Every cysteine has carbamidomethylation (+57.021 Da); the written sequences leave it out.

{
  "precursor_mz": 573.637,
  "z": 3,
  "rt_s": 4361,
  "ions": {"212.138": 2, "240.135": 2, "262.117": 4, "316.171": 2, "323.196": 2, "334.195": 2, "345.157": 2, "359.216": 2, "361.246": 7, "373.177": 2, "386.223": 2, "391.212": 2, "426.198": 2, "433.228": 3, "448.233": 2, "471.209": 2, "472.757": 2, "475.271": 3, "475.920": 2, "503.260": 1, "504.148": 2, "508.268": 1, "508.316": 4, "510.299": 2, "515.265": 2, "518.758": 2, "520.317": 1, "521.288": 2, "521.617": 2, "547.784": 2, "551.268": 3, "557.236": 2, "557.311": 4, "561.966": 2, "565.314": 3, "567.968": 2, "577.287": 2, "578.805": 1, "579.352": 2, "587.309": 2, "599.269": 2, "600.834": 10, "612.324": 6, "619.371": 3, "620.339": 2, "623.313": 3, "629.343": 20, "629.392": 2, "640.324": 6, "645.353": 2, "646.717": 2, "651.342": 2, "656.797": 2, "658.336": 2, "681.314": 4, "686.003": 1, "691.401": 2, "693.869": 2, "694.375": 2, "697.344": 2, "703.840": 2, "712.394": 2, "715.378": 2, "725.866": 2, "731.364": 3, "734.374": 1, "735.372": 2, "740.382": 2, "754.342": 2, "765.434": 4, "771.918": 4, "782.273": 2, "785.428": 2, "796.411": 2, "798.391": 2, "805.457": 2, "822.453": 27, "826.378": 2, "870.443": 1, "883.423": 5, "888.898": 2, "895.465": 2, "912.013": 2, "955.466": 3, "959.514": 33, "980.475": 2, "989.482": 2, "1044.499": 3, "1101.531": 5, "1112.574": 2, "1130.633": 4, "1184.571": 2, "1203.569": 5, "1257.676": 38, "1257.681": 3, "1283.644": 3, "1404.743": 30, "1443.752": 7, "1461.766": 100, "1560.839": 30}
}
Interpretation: GTVGFGAGLHGWAFTLK (0.99)
Modified residues: none; Intensity explained: 63%; Bond coverage: 12 of 16; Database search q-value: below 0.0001; Precursor neutral mass: 1717.889 Da
Labelled peaks: 1461.766 -> y14; 1257.676 -> y12; 959.514 -> y8; 1560.839 -> y15; 1404.743 -> y13; 822.453 -> y7; 629.343 -> y12++; 600.834 -> y11++; 361.246 -> y3; 1443.752 -> y14-H2O; 765.434 -> y6; 508.316 -> y4; 771.918 -> y15-H2O++; 565.314 -> y10++; 579.352 -> y5; 567.968 -> precursor-NH3+++; 620.339 -> y12-H2O++; 694.375 -> y13-H2O++ isotope; 693.869 -> y13-H2O++; 240.135 -> b3-H2O

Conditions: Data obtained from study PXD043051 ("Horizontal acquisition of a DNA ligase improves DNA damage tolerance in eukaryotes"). Species: Adineta vaga. Sample details: material: whole animal soluble protein extract. Proteolysis: trypsin. MS instrument: timsTOF Pro.